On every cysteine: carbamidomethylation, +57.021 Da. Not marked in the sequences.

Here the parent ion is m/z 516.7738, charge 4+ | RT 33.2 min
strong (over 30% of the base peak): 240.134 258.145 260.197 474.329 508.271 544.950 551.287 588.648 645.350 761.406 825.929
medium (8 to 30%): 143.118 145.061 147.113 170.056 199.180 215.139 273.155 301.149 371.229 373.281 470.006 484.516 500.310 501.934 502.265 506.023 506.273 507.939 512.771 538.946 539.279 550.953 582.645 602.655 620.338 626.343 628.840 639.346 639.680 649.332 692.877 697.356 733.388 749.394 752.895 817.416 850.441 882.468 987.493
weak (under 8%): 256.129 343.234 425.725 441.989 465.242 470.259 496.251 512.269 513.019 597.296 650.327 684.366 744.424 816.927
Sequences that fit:
1. [Carbamyl]-SGLIEHQRIHTGERPYK (confidence 0.99)
PTMs: carbamylation on the N-terminus
Calculated mass: 2063.0661 Da
Precursor error: +0.0 ppm
Species: Homo sapiens
Assigned peaks: 147.113 (y1), 170.056 (b2-H2O), 273.155 (a3), 301.149 (b3), 425.725 (y7 2+), 470.006 (y15 4+), 470.259 (y15 4+ M+1), 507.939 (y12 3+), 508.271 (y12 3+ M+1), 512.269 (p-H2O 4+), 550.953 (y13 3+), 551.287 (y13 3+ M+1), 588.648 (y14 3+), 620.338 (y10-NH3 2+), 626.343 (y15 3+), 645.350 (y16 3+), 684.366 (y11-NH3 2+), 692.877 (y11 2+), 749.394 (y6), 752.895 (y12-NH3 2+), 761.406 (y12 2+), 816.927 (y13-H2O 2+), 817.416 (y13-NH3 2+), 825.929 (y13 2+), 850.441 (y7), 882.468 (y14 2+), 987.493 (y8)

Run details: The sample was obtained from Homo sapiens. Recorded for this sample: strain: U2OS; treatment: untreated; time: 0 h; extract: His10-SUMO-2 conjugate purification (denaturing). Proteins were cut into peptides with trypsin. How were the ions fragmented? By HCD.